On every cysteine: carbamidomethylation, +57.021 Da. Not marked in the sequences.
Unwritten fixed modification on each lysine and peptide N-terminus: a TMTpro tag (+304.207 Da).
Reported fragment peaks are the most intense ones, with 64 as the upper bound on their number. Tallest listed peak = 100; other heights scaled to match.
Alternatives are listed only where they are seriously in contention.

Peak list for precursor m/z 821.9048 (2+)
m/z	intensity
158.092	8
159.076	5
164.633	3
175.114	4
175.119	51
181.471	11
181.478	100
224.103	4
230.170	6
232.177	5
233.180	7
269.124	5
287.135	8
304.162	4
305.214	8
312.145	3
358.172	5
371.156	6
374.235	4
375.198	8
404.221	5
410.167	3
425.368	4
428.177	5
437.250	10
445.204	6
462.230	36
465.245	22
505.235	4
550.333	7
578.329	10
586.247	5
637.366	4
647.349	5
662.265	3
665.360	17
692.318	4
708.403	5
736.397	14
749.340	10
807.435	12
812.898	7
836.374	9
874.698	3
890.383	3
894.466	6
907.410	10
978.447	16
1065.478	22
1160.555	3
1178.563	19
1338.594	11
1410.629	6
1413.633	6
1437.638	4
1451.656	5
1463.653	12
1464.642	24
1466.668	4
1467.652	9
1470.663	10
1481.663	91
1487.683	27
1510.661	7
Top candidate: CLSAASGTESAER 0.99
Modified residues: only the fixed ones; Molecular formula: C59[13C]7H112N18[15N]2O26S; Intensity explained: 46%; Measured neutral mass: 1641.795 Da; Residues whose order the peaks leave open: T8-E9
What each peak is: 158.092 is y(1)-NH3, 159.076 is int. SA, 175.119 is y(1), 287.135 is y(2)-NH3, 304.162 is y(2), 305.214 is intact tag, 358.172 is y(3)-NH3, 375.198 is y(3), 437.250 is a(1), 445.204 is y(4)-NH3, 462.230 is y(4), 465.245 is b(1), 550.333 is a(2), 578.329 is b(2), 637.366 is a(3), 647.349 is b(3)-H2O, 665.360 is b(3), 692.318 is y(6), 708.403 is a(4), 736.397 is b(4), 749.340 is y(7), 807.435 is b(5), 812.898 is parent-H2O++, 836.374 is y(8), 890.383 is y(9)-NH3, 894.466 is b(6), 907.410 is y(9), 978.447 is y(10), 1065.478 is y(11), 1160.555 is y(12)-H2O, 1178.563 is y(12)

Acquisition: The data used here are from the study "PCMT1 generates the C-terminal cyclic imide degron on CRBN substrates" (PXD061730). Species listed for the study: Homo sapiens and Mus musculus. Experimental condition: run type: fraction series; material: hippocampus; tmt channels: wild type and Crbn knockout mice (4 each); fraction: 14. Protein digestion was performed with trypsin. Which instrument and fragmentation? Orbitrap Eclipse and HCD.